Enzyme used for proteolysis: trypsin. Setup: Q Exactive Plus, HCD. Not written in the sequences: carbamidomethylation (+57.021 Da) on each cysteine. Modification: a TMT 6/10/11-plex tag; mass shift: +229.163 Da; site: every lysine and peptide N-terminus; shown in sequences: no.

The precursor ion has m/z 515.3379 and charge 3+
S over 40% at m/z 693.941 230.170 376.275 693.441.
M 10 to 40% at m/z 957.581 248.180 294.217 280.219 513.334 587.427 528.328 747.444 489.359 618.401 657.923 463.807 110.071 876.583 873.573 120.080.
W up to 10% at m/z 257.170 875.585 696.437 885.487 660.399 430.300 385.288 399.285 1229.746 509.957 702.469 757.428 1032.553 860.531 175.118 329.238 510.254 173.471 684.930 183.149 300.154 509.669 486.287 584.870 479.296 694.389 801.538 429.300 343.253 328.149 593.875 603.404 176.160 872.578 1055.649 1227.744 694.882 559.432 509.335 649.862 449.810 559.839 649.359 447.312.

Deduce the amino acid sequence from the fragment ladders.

Precursor m/z 515.3379, charge 3+, neutral mass 1542.992 Da.

Series: y; read from: C-terminus; start: water plus a proton (19.018):
y1 376.275: +357.257 = K(+229.16)
y2 489.359: +113.084 = L/I
y3 618.401: +129.042 = E
y4 747.444: +129.043 = E
y5 860.531: +113.087 = L/I
y6 957.581: +97.050 = P
Going from the last y ion to the whole peptide (MH+): 586.42 = K(+229.16) with the terminal +229.16

Starting from a proton (1.007), the b series reads from the N-terminus:
b1 587.427: +586.420 = K(+229.16) with the terminal +229.16
b 1055.649: +468.222 = residues left unassigned
From the last b ion to the whole peptide (MH+ - H2O): 470.34 = maybe K(+229.16) + L/I; order not shown

Peptide match KPLEEIK; calc. mass 1542.995 Da. Note that the steps do not separate L from I.

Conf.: 99%
Ions assigned: 376.28 y(1), 489.36 y(2), 618.40 y(3), 747.44 y(4), 860.53 y(5), 957.58 y(6), 479.30 y(6)^2, 587.43 b(1), 294.22 b(1)^2, 399.29 b(3)^2, 463.81 b(4)^2, 1055.65 b(5), 528.33 b(5)^2, 584.87 b(6)^2, 559.43 a(1), 509.34 prec-H2O^3, 230.17 cleaved tag, 509.67 prec-H2O^3 M+1